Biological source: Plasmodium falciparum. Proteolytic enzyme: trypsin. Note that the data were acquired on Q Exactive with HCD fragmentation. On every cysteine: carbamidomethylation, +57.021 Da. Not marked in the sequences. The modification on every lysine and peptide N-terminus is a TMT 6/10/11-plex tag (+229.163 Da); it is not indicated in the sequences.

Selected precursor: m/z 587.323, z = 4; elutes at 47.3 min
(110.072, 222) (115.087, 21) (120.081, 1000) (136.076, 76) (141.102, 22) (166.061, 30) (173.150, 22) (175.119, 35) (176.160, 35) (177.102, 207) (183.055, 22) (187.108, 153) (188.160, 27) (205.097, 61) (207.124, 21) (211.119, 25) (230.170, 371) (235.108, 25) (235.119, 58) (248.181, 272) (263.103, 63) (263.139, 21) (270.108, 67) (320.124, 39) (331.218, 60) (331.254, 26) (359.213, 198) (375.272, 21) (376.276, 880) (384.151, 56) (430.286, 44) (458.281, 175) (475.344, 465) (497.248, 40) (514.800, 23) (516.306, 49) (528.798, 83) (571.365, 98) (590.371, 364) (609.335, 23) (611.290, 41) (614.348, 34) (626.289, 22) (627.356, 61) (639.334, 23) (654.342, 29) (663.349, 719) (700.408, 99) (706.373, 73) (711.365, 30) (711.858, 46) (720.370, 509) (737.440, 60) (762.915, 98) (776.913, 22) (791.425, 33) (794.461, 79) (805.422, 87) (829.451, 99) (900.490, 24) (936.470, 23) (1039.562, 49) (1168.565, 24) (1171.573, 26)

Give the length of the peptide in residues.
Residue count: 17.

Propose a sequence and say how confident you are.
EVLEEARPGDNIGFN(+0.98)VK, near certain

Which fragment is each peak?
120.081 [imm(F)] | 177.102 [internal GF-CO] | 205.097 [internal GF] | 230.170 [whole tag] | 235.108 [internal FN(+0.98)-CO] | 263.103 [internal FN(+0.98)] | 270.108 [internal PGD] | 320.124 [internal GFN(+0.98)] | 331.218 [a1] | 359.213 [b1] | 376.276 [y1] | 384.151 [internal PGDN] | 430.286 [a2] | 458.281 [b2] | 475.344 [y2] | 528.798 [b7++] | 571.365 [b3] | 590.371 [y3] | 654.342 [b10-H2O++] | 663.349 [b10++] | 700.408 [b4] | 711.365 [b11-H2O++] | 711.858 [b11-NH3++] | 720.370 [b11++] | 737.440 [y4] | 776.913 [b12++] | 794.461 [y5] | 805.422 [b13++] | 829.451 [b5] | 900.490 [b6] | 936.470 [b15++] | 1039.562 [b7-NH3]

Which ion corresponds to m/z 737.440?
m/z 737.440 = y4; the last 4 residues (FNVK), charge 1+.

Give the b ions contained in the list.
b1, b2, b3, b4, b5, b6, b7, b10, b11, b12, b13 and b15.

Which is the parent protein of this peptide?
Elongation factor 1-alpha (A0A2P1JI60), residues 283 to 299.

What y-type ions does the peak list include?
y1, y2, y3, y4 and y5.